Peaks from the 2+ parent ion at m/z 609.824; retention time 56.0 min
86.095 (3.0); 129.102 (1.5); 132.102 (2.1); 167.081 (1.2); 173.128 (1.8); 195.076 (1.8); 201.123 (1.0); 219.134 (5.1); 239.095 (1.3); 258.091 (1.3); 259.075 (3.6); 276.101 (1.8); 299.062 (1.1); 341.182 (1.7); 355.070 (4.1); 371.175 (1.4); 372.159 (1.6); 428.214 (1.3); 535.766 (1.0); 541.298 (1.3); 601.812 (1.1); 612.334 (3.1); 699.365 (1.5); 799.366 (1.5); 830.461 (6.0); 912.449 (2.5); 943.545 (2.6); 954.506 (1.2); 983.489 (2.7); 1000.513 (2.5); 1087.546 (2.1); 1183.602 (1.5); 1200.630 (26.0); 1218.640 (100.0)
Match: QM(+15.99)LPDKSIASL, highly likely, 90%
Calculated monoisotopic mass: 1217.6326 Da
Taxon: Homo sapiens
Precursor neutral mass: 1217.633 Da
Order taken from the database: Q1-M2, P4-A9
Fragment assignments: 1218.64 -> precursor, 830.46 -> y8, 219.13 -> y2, 259.08 -> b2-NH3, 612.33 -> int(PDKSIA), 86.10 -> imm. L/I, 983.49 -> b9-NH3, 943.55 -> y9, 912.45 -> b8-NH3, 1000.51 -> b9, 1087.55 -> b10, 132.10 -> y1, 276.10 -> b2, 341.18 -> int(PDK), 372.16 -> b3-NH3, 799.37 -> b7-NH3, 371.18 -> b3-H2O, 428.21 -> int(PDKS), 541.30 -> int(PDKSI), 258.09 -> b2-H2O, 535.77 -> b10-NH3^2+, 201.12 -> y2-H2O

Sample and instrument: Sample species: Homo sapiens. Experimental condition: run type: fraction series; strain: SK-N-MC expressing HLA-A*02:01; material: cells; health: Ewing sarcoma; treatment: untreated; extract: HLA class I peptides (bb7.2 immunoprecipitation); fraction: 2. These are peptides measured without any protease digest. Instrument: Orbitrap Fusion.